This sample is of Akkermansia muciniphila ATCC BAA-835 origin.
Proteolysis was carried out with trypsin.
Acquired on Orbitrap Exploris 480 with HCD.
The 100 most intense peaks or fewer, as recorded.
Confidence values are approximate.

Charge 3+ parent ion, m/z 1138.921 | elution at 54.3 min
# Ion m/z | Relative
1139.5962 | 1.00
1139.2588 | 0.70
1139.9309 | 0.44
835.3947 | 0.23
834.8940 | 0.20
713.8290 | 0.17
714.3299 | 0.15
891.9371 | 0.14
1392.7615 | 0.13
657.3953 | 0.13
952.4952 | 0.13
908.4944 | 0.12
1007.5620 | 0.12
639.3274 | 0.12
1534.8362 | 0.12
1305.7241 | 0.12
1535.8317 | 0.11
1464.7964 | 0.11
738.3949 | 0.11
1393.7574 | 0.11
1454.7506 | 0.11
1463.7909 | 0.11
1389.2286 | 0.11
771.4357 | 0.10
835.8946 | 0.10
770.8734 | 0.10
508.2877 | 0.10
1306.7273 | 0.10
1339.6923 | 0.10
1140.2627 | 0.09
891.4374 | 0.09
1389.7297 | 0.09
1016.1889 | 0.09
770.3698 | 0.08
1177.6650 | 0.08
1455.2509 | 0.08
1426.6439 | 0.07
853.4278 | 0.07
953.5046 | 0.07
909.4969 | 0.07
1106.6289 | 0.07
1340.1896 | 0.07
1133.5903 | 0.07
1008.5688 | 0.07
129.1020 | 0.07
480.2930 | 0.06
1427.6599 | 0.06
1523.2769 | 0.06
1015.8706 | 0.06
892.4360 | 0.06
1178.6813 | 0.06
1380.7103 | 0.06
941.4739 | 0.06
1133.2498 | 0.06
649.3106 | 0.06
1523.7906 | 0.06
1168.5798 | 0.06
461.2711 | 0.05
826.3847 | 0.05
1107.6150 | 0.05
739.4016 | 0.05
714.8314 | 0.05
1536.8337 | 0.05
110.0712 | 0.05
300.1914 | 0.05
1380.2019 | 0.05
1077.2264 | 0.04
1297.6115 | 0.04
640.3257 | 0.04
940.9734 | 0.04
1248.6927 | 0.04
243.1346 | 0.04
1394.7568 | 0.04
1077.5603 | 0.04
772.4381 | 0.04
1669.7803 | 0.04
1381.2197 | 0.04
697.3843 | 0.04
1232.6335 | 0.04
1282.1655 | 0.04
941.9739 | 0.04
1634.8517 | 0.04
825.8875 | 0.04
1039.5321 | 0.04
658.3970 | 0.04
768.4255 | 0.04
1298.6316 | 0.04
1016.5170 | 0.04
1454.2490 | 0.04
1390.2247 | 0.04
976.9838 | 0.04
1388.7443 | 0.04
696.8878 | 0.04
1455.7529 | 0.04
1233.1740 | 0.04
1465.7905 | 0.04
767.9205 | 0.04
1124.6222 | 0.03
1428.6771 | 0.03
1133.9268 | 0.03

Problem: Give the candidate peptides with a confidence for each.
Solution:
  SVLAHMVDVTDEELELVAASGAAVVHNPVSNLK (confident)

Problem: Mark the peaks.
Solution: imm(H) (110.0712) | y1-H2O (129.1020) | EL internal (243.1346) | b3 (300.1914) | y4 (461.2711) | a5 (480.2930) | b5 (508.2877) | b6 (639.3274) | b6 M+1 (640.3257) | b12++ (649.3106) | y6 (657.3953) | y6 M+1 (658.3970) | y14++ (696.8878) | y14++ M+1 (697.3843) | b13++ (713.8290) | b13++ M+1 (714.3299) | b13++ M+2 (714.8314) | b7 (738.3949) | b7 M+1 (739.4016) | y16++ (767.9205) | y16++ M+1 (768.4255) | b14++ (770.3698) | b14++ M+1 (770.8734) | y7 (771.4357) | y7 M+1 (772.4381) | b15-H2O++ (825.8875) | b15-H2O++ M+1 (826.3847) | b15++ (834.8940) | b15++ M+1 (835.3947) | b15++ M+2 (835.8946) | b8 (853.4278) | b16++ (891.4374) | b16++ M+1 (891.9371) | b16++ M+2 (892.4360) | y8 (908.4944) | y8 M+1 (909.4969) | b17++ (940.9734) | b17++ M+1 (941.4739) | b17++ M+2 (941.9739) | b9 (952.4952) | b9 M+1 (953.5046) | y9 (1007.5620) | y9 M+1 (1008.5688) | y10 (1106.6289) | precursor-NH3+++ (1133.2498) | precursor-NH3+++ M+1 (1133.5903) | precursor-NH3+++ M+2 (1133.9268) | b11 (1168.5798) | y11 (1177.6650) | y12 (1248.6927) | b12 (1297.6115) | y13 (1305.7241) | y13 M+1 (1306.7273) | y27-NH3++ (1380.2019) | y27-NH3++ M+1 (1380.7103) | y27-NH3++ M+2 (1381.2197) | y27++ (1388.7443) | y14 (1392.7615) | y14 M+1 (1393.7574) | y14 M+2 (1394.7568) | b13 (1426.6439) | y28++ (1454.2490) | y28++ M+1 (1454.7506) | y28++ M+2 (1455.2509) | y28++ M+3 (1455.7529) | y15 (1463.7909) | y15 M+1 (1464.7964) | y15 M+2 (1465.7905) | y16 (1534.8362) | y16 M+1 (1535.8317) | y16 M+2 (1536.8337) | b32++ (1634.8517)

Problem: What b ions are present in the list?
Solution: b3, b5, b6, b7, b8, b9, b11, b12, b13, b14, b15, b16, b17 and b32.

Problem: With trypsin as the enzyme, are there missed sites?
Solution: There are none.